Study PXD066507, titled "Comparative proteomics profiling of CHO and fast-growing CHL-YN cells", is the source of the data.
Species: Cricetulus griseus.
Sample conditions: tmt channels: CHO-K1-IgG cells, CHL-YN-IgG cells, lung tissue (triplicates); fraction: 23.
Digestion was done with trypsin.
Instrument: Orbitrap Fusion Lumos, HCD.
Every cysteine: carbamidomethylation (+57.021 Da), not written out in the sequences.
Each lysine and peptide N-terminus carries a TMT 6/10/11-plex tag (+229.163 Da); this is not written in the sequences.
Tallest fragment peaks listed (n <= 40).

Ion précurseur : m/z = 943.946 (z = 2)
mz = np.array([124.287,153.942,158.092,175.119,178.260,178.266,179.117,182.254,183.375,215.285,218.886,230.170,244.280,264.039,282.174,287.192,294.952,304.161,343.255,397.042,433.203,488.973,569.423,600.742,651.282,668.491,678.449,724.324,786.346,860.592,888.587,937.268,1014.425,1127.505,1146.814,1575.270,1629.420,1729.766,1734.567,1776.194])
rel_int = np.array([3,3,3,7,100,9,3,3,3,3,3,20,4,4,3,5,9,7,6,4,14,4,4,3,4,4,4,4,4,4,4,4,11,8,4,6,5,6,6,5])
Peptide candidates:
* TCCYEALLVDEER | high, 99%
Mods: only the fixed ones | Calculated monoisotopic mass: 1885.8753 Da | Matched intensity: 24% | Cleavages seen: 6 of 12 | Observed mass: 1885.877 Da
Explained peaks: y(1) at 175.12, y(2) at 304.16, y(3) at 433.20, b(3) at 651.28, b(6) at 1014.43, b(7) at 1127.51, y(1)-NH3 at 158.09, tag ion at 230.17